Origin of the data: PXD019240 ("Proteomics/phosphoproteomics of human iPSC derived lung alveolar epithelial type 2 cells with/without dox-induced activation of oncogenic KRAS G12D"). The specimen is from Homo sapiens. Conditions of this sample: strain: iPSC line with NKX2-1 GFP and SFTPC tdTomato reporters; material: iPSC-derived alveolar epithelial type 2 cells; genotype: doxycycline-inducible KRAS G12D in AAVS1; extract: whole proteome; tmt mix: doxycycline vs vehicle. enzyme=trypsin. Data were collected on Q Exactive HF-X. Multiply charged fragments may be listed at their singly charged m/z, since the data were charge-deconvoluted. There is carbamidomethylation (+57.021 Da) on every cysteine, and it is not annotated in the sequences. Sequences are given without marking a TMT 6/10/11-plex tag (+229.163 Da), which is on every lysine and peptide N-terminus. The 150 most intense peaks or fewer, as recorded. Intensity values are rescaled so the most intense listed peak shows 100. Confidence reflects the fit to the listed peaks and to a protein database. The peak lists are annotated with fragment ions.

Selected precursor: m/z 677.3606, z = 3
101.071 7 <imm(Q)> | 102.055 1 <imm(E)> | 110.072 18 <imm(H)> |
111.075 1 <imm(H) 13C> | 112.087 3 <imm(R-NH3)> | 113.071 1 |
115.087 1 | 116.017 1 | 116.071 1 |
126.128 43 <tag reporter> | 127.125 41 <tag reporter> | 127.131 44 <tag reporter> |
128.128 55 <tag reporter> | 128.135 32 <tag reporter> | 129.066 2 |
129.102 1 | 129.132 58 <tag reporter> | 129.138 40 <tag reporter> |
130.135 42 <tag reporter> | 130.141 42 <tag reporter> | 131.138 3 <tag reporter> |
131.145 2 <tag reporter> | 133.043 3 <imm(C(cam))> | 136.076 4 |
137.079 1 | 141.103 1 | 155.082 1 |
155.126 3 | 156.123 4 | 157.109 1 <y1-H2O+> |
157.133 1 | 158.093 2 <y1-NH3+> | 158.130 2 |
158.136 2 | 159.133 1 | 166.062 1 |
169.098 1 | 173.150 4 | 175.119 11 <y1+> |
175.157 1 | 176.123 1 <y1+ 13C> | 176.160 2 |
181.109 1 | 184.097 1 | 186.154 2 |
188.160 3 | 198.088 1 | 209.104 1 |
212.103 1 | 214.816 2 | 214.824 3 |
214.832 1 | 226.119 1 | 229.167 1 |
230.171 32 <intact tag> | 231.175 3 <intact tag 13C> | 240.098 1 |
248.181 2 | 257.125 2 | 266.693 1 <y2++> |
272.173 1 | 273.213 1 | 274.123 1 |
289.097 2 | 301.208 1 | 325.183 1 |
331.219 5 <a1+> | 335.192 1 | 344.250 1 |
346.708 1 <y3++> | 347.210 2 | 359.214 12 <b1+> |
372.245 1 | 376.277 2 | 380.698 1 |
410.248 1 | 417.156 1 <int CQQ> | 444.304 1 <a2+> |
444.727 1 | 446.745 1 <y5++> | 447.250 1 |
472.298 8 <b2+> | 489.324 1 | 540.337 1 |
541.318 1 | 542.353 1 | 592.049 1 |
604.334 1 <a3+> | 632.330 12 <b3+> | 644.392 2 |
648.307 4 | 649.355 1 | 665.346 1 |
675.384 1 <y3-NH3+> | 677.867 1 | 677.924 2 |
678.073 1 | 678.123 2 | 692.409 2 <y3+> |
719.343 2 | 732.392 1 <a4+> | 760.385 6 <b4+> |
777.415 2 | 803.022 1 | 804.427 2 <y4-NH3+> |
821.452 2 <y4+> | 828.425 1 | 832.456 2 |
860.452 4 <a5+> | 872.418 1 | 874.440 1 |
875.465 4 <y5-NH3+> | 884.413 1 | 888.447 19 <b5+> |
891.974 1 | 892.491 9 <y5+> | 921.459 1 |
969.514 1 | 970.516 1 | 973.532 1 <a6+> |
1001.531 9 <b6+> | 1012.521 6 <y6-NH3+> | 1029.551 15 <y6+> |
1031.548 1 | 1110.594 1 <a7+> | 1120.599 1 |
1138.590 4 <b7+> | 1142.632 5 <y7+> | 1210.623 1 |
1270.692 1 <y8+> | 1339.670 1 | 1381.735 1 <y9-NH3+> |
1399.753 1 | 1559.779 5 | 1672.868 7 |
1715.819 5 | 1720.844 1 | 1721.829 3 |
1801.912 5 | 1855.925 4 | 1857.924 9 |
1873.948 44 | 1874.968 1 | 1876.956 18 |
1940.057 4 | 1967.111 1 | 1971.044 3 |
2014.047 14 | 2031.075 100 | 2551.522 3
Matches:
- ELCQQIHAECKR (99%)
Mods: only the fixed ones; Calculated mass: 2029.0603 Da; Intensity explained: 65%; Cleavages seen: 11 of 11; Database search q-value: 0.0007; Taxon: Homo sapiens; Precursor neutral mass: 2029.060 Da